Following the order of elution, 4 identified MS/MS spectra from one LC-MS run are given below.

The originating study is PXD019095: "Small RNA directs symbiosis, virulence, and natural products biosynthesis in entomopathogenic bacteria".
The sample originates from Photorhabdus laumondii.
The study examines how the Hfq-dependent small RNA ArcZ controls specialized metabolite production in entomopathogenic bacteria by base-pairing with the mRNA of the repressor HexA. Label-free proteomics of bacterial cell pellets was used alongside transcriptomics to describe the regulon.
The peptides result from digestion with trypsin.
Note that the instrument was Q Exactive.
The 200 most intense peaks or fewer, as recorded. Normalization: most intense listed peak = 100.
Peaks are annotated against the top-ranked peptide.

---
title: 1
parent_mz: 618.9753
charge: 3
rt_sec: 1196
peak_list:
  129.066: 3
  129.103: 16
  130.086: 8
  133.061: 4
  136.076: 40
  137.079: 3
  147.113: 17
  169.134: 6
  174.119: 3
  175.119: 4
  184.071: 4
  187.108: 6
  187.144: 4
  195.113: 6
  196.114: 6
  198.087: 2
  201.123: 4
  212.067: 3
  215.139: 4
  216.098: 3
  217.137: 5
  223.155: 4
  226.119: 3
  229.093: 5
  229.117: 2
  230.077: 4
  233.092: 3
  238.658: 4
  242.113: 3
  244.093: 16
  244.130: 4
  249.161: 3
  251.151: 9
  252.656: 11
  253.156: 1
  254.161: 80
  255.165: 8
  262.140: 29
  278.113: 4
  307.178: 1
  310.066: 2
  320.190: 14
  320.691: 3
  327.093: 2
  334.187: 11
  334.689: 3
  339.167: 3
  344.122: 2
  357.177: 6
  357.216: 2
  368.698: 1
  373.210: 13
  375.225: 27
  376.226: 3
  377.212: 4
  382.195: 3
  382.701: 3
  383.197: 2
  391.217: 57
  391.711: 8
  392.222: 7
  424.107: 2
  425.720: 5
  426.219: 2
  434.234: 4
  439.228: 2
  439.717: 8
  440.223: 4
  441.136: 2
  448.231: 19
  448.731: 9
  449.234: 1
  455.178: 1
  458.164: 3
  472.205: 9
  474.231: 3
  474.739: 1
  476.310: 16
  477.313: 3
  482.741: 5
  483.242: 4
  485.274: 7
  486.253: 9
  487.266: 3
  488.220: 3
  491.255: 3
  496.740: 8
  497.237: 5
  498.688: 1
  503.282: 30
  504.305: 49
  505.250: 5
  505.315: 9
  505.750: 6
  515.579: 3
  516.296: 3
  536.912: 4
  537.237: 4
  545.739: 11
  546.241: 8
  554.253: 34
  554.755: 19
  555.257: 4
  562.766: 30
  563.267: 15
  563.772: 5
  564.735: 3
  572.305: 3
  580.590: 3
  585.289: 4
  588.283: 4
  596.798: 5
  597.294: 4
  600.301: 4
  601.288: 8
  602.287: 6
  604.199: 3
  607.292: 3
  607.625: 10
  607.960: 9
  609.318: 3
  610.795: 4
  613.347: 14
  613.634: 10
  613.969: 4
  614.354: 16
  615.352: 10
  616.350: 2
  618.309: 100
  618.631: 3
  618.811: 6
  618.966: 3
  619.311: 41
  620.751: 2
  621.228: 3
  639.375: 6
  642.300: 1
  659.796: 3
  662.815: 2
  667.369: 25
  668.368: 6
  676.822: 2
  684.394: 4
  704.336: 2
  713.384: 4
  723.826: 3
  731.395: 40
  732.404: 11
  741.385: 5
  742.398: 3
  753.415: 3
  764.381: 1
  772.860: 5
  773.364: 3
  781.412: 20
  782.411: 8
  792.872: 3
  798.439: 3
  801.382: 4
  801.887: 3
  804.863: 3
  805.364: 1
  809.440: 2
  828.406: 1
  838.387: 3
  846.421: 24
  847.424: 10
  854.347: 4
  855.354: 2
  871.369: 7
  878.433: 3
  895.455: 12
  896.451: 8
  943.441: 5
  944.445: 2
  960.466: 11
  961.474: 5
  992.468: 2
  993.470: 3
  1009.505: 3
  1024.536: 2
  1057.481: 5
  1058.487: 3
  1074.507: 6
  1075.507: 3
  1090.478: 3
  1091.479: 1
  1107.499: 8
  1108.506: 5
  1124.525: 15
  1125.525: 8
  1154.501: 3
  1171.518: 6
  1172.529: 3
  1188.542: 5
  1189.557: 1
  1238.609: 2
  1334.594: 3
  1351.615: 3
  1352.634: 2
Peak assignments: y1 147.11, y2 262.14, y3 375.23, y4 503.28, y6 731.40, y7 846.42, y8 960.47, y9 1074.51, y10 1188.54, y11 1351.62, y13(2+) 801.38, b2 254.16, b3 391.22, b3(2+) 196.11, b4 504.31, b4(2+) 252.66, b5 667.37, b5(2+) 334.19, b6 781.41, b7 895.46, b7(2+) 448.23, b8 1009.51, b8(2+) 505.25, b9 1124.53, b9(2+) 562.77, b11(2+) 676.82, y1-H2O 129.10, y1-NH3 130.09, y2-H2O 244.13, y3-H2O 357.22, y4-H2O 485.27, y4-NH3 486.25, y5-H2O 600.30, y5-NH3 601.29, y6-H2O 713.38, y7-H2O 828.41, y8-NH3 943.44, y9-NH3 1057.48, y10-NH3 1171.52, y13-NH3(2+) 792.87, b3-H2O 373.21, b3-H2O(2+) 187.11, b6-NH3 764.38, b7-NH3 878.43, b7-H2O(2+) 439.23, b7-NH3(2+) 439.72, b8-NH3 992.47, b8-NH3(2+) 496.74, b9-NH3 1107.50, b9-NH3(2+) 554.25, b10-NH3(2+) 610.80, a4 476.31, a5 639.38, a6 753.42, prec(3+) 618.97, internal-DI-CO 201.12, internal-N(deam)Q-CO 216.10, internal-HL-CO 223.16, internal-NN 229.09, internal-DI 229.12, internal-ND 230.08, internal-N(deam)Q 244.09, internal-HL 251.15, internal-YN 278.11, internal-NND 344.12, internal-IN(deam)Q 357.18, internal-NNND 458.16, internal-DIN(deam)Q 472.21, Y immonium 136.08, Y immonium 13C 137.08, b4(2+) 13C 253.16, b2 13C 255.17, b5(2+) 13C 334.69, y3 13C 376.23, b3 13C 392.22, b7-NH3(2+) 13C 440.22, b7(2+) 13C 448.73, b7(2+) 13C2 449.23, a4 13C 477.31, b8-NH3(2+) 13C 497.24, b4 13C 505.32, b8(2+) 13C 505.75, b9-NH3(2+) 13C 554.76, b9-NH3(2+) 13C2 555.26, b9(2+) 13C 563.27, b9(2+) 13C2 563.77, y5-NH3 13C 602.29, b5 13C 668.37, y6 13C 732.40, b6 13C 782.41, y13(2+) 13C 801.89, y7 13C 847.42, b7 13C 896.45, y8-NH3 13C 944.45, y8 13C 961.47, b8-NH3 13C 993.47, y9-NH3 13C 1058.49, y9 13C 1075.51, b9-NH3 13C 1108.51, b9 13C 1125.53, y10-NH3 13C 1172.53, y10 13C 1189.56, y11 13C 1352.63
Candidate peptides:
* RPHLYNNNDIN(deam)QLDK - 99%
Share of listed intensity explained: 67%; Protein match: 4-hydroxyphenylacetate 3-monooxygenase, oxygenase component (hpaB, A0A6L9JNE8); Taxon: Photorhabdus laumondii

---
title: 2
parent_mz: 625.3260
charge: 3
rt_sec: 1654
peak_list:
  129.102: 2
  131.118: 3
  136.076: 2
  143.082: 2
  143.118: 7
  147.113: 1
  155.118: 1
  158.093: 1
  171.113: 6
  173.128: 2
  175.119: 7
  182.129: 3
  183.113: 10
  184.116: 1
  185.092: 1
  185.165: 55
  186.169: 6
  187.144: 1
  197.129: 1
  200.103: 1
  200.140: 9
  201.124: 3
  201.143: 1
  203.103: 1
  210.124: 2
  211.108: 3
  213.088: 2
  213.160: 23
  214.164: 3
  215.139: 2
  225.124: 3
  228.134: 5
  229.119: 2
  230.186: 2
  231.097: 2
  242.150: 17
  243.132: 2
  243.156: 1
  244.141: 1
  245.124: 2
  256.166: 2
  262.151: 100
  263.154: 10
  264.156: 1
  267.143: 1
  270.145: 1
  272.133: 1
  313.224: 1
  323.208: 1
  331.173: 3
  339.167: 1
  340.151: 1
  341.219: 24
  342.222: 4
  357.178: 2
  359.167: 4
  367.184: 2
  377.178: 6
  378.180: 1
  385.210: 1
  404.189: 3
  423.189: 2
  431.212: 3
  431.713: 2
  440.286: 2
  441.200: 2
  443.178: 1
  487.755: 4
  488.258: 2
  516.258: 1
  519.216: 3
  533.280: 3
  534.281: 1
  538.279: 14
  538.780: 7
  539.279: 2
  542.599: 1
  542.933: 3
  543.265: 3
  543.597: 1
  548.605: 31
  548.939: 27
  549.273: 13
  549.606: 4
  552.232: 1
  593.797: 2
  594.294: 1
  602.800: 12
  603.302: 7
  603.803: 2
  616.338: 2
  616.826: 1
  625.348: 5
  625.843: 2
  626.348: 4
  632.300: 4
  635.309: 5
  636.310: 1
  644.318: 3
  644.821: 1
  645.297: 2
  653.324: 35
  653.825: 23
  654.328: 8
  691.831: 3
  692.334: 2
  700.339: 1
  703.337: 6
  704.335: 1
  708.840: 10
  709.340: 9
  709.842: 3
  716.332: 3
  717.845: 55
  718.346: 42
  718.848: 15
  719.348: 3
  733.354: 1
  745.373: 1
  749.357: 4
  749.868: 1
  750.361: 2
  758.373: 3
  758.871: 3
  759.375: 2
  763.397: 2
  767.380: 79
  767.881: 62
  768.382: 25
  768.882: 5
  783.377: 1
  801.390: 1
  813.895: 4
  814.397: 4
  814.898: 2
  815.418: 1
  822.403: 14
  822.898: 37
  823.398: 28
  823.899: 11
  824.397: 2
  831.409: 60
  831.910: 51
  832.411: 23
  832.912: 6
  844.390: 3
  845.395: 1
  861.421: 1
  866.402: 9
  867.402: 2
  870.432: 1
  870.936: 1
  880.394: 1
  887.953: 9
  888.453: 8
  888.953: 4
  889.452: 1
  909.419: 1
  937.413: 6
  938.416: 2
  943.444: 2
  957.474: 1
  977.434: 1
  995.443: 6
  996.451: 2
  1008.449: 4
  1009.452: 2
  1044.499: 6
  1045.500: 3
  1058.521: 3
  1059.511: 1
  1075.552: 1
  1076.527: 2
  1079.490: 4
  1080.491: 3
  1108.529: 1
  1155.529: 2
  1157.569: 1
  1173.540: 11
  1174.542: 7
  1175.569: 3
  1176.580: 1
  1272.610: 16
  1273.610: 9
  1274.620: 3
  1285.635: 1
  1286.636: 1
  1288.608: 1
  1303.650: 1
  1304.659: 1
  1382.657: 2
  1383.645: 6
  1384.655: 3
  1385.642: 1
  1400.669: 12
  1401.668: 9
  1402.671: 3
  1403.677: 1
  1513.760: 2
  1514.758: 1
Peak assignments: y1 175.12, y2 262.15, y3 377.18, y4 533.28, y4(2+) 267.14, y6 733.35, y6(2+) 367.18, y7 861.42, y7(2+) 431.21, y8(2+) 487.76, y9 1075.55, y9(2+) 538.28, y10(2+) 602.80, y11(2+) 653.32, y12(2+) 717.85, y13(2+) 767.38, y14(2+) 831.41, y15(2+) 887.95, b2 213.16, b3 341.22, b4 440.29, y1-NH3 158.09, y2-H2O 244.14, y2-NH3 245.12, y3-H2O 359.17, y4-NH3 516.26, y5-H2O 644.32, y5-NH3 645.30, y6-NH3 716.33, y7-NH3 844.39, y8-NH3 957.47, y9-NH3 1058.52, y10-H2O(2+) 593.80, y11-NH3 1288.61, y12-H2O(2+) 708.84, y13-H2O(2+) 758.37, y14-H2O(2+) 822.40, y14-NH3(2+) 822.90, b3-H2O 323.21, a2 185.17, a3 313.22, internal-TL-CO 187.14, internal-TL-H2O 197.13, internal-QA 200.10, internal-QV-CO 200.14, internal-VE-CO 201.12, internal-ET-CO 203.10, internal-VE-H2O 211.11, internal-ET-H2O 213.09, internal-TL 215.14, internal-QV 228.13, internal-VE 229.12, internal-ET 231.10, internal-LQ 242.15, internal-RN(deam) 272.13, internal-QVE-H2O 339.17, internal-QVE 357.18, a2 13C 186.17, internal-QV-CO 13C 201.14, b2 13C 214.16, internal-LQ 13C 243.16, y2 13C 263.15, y2 13C2 264.16, b3 13C 342.22, y3 13C 378.18, y7(2+) 13C 431.71, y8(2+) 13C 488.26, y4 13C 534.28, y9(2+) 13C 538.78, y9(2+) 13C2 539.28, y10-H2O(2+) 13C 594.29, y10(2+) 13C 603.30, y10(2+) 13C2 603.80, y11(2+) 13C 653.83, y11(2+) 13C2 654.33, y12-H2O(2+) 13C 709.34, y12-H2O(2+) 13C2 709.84, y12(2+) 13C 718.35, y12(2+) 13C2 718.85, y12(2+) 13C3 719.35, y13-H2O(2+) 13C 758.87, y13-H2O(2+) 13C2 759.38, y13(2+) 13C 767.88, y13(2+) 13C2 768.38, y13(2+) 13C3 768.88, y14-NH3(2+) 13C 823.40, y14-NH3(2+) 13C2 823.90, y14-NH3(2+) 13C3 824.40, y14(2+) 13C 831.91, y14(2+) 13C2 832.41, y14(2+) 13C3 832.91, y7-NH3 13C 845.40, y15(2+) 13C 888.45, y15(2+) 13C2 888.95, y15(2+) 13C3 889.45, y9-NH3 13C 1059.51
Candidate peptides:
* VLQVETETLQAERN(deam)SR - 99%
Share of listed intensity explained: 73%; Protein match: Serine--tRNA ligase (serS, Q7N6E7); Taxon: Photorhabdus laumondii

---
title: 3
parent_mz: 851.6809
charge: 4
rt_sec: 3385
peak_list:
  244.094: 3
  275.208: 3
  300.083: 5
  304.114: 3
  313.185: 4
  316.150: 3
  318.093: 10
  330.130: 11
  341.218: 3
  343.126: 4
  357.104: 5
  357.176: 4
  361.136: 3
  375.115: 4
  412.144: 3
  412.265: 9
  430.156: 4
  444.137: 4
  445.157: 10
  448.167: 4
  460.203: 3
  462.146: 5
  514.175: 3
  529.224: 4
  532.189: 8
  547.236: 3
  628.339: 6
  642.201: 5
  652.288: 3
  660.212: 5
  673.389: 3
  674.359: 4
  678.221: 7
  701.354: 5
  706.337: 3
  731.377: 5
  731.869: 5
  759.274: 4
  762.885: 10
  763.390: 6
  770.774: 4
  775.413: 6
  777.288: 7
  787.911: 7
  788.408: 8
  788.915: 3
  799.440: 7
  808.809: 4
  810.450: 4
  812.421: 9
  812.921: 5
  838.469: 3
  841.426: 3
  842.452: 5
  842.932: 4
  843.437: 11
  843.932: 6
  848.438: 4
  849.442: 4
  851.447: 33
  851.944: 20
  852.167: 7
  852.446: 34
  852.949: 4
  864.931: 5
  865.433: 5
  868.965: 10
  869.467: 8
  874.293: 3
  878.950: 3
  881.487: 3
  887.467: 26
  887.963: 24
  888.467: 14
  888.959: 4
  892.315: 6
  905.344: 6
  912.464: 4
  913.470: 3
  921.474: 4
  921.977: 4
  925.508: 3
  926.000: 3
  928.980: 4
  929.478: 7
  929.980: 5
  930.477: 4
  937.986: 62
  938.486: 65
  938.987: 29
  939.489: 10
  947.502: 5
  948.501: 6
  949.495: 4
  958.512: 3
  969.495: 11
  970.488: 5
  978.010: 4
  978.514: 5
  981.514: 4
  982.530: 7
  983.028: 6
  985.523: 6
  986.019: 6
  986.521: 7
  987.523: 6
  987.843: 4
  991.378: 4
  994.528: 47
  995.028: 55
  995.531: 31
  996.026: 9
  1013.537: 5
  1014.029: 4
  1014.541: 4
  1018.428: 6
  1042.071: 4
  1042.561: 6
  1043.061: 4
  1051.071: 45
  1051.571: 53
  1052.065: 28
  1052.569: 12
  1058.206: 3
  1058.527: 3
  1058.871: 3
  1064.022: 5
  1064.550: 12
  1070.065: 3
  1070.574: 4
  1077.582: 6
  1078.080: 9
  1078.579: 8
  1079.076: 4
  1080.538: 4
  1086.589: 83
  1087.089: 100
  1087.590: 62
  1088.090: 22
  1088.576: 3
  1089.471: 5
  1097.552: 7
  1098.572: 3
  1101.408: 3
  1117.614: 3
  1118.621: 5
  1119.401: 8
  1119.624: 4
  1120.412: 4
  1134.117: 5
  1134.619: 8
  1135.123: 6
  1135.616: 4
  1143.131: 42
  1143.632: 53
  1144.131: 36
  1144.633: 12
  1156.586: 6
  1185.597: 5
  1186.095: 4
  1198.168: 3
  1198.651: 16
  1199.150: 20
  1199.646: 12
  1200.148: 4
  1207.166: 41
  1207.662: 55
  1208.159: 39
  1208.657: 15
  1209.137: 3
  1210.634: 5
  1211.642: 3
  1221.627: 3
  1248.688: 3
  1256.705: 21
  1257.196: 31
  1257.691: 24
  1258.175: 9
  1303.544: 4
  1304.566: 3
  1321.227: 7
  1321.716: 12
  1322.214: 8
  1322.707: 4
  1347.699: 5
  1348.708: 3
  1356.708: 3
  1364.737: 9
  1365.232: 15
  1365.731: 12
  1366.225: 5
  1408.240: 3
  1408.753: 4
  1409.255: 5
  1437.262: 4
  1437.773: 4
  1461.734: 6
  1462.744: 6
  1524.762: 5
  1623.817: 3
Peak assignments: y2 275.21, y3 412.27, y5 628.34, y6 775.41, y7 912.46, y8 969.50, y9 1097.55, y10 1210.63, y11 1347.70, y11(2+) 674.36, y12 1461.73, y12(2+) 731.38, y13(2+) 787.91, y15(2+) 887.47, y16(2+) 937.99, y17(2+) 994.53, y18(2+) 1051.07, y19(2+) 1086.59, y20(2+) 1143.13, y21(2+) 1207.17, y22(2+) 1256.71, y23(2+) 1321.23, y24(2+) 1364.74, y25(2+) 1408.24, b3 330.13, b4 445.16, b5 532.19, b9 892.32, b10 991.38, b13 1303.54, y9-NH3 1080.54, y14-H2O(2+) 842.93, y14-NH3(2+) 843.44, y15-NH3(2+) 878.95, y16-H2O(2+) 928.98, y16-NH3(2+) 929.48, y17-H2O(2+) 985.52, y18-H2O(2+) 1042.07, y18-NH3(2+) 1042.56, y19-H2O(2+) 1077.58, y19-NH3(2+) 1078.08, y20-H2O(2+) 1134.12, y21-H2O(2+) 1198.17, y21-NH3(2+) 1198.65, b5-H2O 514.18, b9-H2O 874.29, internal-N(deam)DS-H2O 300.08, internal-SSE 304.11, internal-QIA 313.19, internal-SEV 316.15, internal-N(deam)DS 318.09, internal-VQI 341.22, internal-EVQ 357.18, internal-GSSE 361.14, internal-N(deam)DSG 375.12, y12(2+) 13C 731.87, y13(2+) 13C 788.41, y13(2+) 13C2 788.92, y14-NH3(2+) 13C 843.93, y15(2+) 13C 887.96, y15(2+) 13C2 888.47, y15(2+) 13C3 888.96, y7 13C 913.47, y16-NH3(2+) 13C 929.98, y16-NH3(2+) 13C2 930.48, y16(2+) 13C 938.49, y16(2+) 13C2 938.99, y16(2+) 13C3 939.49, y8 13C 970.49, y17-H2O(2+) 13C 986.02, y17-H2O(2+) 13C2 986.52, y17(2+) 13C 995.03, y17(2+) 13C2 995.53, y17(2+) 13C3 996.03, y18-NH3(2+) 13C 1043.06, y18(2+) 13C 1051.57, y18(2+) 13C2 1052.07, y18(2+) 13C3 1052.57, y19-NH3(2+) 13C 1078.58, y19-NH3(2+) 13C2 1079.08, y19(2+) 13C 1087.09, y19(2+) 13C2 1087.59, y19(2+) 13C3 1088.09, y9 13C 1098.57, y20-H2O(2+) 13C 1134.62, y20-H2O(2+) 13C2 1135.12, y20-H2O(2+) 13C3 1135.62, y20(2+) 13C 1143.63, y20(2+) 13C2 1144.13, y20(2+) 13C3 1144.63, y21-NH3(2+) 13C 1199.15, y21-NH3(2+) 13C2 1199.65, y21-NH3(2+) 13C3 1200.15, y21(2+) 13C 1207.66, y21(2+) 13C2 1208.16, y21(2+) 13C3 1208.66, y10 13C 1211.64, y22(2+) 13C 1257.20, y22(2+) 13C2 1257.69, y22(2+) 13C3 1258.18, b13 13C 1304.57, y23(2+) 13C 1321.72, y23(2+) 13C2 1322.21, y23(2+) 13C3 1322.71, y11 13C 1348.71, y24(2+) 13C 1365.23, y24(2+) 13C2 1365.73, y24(2+) 13C3 1366.23, y25(2+) 13C 1408.75, y25(2+) 13C2 1409.26, y12 13C 1462.74
Candidate peptides:
* DVN(deam)DSGSSEVQIALLTAQINHLQGHFSEHKK - 95%
Share of listed intensity explained: 77%; Protein match: Small ribosomal subunit protein uS15 (rpsO, Q7MYY9); Taxon: Photorhabdus laumondii

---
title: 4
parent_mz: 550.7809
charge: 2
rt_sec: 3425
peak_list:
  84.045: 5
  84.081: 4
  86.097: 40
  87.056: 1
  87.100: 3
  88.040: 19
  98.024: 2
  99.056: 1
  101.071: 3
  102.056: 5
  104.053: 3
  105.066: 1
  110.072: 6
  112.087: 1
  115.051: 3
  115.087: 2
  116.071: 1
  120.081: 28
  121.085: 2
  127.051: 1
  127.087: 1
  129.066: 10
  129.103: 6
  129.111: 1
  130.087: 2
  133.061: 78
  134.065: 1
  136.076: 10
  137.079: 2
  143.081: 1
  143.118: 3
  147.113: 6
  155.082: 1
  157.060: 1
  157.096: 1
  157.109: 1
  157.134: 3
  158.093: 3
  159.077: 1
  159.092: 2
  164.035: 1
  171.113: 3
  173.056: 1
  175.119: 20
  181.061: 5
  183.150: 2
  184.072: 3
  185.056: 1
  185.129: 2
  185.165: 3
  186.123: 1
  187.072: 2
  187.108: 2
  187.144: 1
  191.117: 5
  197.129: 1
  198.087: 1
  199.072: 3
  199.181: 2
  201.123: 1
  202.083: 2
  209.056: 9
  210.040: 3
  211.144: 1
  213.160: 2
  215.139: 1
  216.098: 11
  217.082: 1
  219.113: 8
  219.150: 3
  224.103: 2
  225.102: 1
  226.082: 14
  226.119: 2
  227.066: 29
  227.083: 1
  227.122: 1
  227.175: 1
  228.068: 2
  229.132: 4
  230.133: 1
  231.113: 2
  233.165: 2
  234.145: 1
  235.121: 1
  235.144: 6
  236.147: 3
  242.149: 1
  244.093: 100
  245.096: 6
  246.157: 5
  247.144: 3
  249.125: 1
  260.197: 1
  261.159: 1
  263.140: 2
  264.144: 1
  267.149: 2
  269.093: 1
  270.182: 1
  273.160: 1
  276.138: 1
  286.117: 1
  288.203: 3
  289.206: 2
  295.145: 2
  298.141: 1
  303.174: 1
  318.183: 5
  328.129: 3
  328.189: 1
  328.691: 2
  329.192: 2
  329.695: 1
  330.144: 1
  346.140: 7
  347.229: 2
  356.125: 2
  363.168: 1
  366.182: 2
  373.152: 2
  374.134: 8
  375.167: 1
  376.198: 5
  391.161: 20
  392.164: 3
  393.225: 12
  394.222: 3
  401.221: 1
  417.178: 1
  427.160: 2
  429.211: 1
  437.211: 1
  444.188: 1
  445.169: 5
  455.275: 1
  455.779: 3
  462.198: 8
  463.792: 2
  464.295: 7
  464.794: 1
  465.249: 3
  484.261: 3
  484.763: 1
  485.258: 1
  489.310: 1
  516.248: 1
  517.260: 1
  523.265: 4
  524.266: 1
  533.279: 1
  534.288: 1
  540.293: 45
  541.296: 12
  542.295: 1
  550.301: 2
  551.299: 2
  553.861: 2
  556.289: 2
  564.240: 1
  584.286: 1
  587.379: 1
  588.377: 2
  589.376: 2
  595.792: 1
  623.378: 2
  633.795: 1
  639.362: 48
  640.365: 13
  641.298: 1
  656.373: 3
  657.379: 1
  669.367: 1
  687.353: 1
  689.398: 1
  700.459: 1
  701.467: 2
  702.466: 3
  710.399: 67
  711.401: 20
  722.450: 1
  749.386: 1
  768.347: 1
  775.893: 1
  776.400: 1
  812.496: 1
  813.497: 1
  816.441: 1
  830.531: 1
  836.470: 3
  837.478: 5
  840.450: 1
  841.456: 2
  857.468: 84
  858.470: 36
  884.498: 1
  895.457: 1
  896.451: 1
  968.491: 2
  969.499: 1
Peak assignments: y1 175.12, y2 246.16, y3 393.23, y4 540.29, y5 639.36, y6 710.40, y7 857.47, b2 244.09, b3 391.16, b4 462.20, y1-H2O 157.11, y1-NH3 158.09, y2-NH3 229.13, y3-NH3 376.20, y4-NH3 523.27, y8-NH3 968.49, b2-H2O 226.08, b2-NH3 227.07, b3-H2O 373.15, b3-NH3 374.13, b4-H2O 444.19, b4-NH3 445.17, a1 88.04, a2 216.10, a3 363.17, internal-AV-CO 143.12, internal-AV 171.11, internal-FA-CO 191.12, internal-FA 219.11, internal-VF-CO 219.15, internal-VF 247.14, internal-FF-CO 267.15, internal-QF 276.14, internal-FF 295.15, internal-FAV 318.18, internal-FFA 366.18, internal-FAVF 465.25, Q-NH3 immonium 84.05, Q immonium 101.07, R-NH3 immonium 112.09, F immonium 120.08, R immonium 129.11, F immonium 13C 121.09, b2-H2O 13C 227.08, y2-NH3 13C 230.13, b2 13C 245.10, b3 13C 392.16, y3 13C 394.22, y4-NH3 13C 524.27, y4 13C 541.30, y4 13C2 542.30, y5 13C 640.37, y6 13C 711.40, y7 13C 858.47, y8-NH3 13C 969.50
Candidate peptides:
* DQFAVFFAR - 99%
Share of listed intensity explained: 64%; Protein match: Phosphoribosylformylglycinamidine synthase (purL, Q7N1Z4); Taxon: Photorhabdus laumondii